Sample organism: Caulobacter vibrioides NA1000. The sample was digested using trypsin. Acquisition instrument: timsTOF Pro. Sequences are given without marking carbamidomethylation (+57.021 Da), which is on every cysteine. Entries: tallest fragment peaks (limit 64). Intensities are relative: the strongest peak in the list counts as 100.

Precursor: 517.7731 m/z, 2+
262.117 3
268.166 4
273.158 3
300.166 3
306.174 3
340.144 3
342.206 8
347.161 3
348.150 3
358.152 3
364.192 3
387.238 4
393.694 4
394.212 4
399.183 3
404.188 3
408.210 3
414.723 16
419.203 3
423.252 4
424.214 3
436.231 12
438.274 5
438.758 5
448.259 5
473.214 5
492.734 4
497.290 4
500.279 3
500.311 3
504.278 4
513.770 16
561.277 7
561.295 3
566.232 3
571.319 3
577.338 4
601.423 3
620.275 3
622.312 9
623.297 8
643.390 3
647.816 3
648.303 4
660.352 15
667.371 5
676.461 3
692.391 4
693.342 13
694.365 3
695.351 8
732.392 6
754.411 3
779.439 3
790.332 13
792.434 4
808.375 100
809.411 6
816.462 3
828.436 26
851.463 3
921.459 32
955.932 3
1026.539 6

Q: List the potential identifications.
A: ILDAWNFR (high)

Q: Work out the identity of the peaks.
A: y_3 436.231, y_4 622.312, y_5 693.342, y_6 808.375, y_7 921.459, b_3 342.206, y_3-NH3 419.203, b_6-H2O 695.351, int(NF) 262.117

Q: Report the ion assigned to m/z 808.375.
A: Ion y_6 is the peak at m/z 808.375: the last 6 residues (DAWNFR), charge 1+.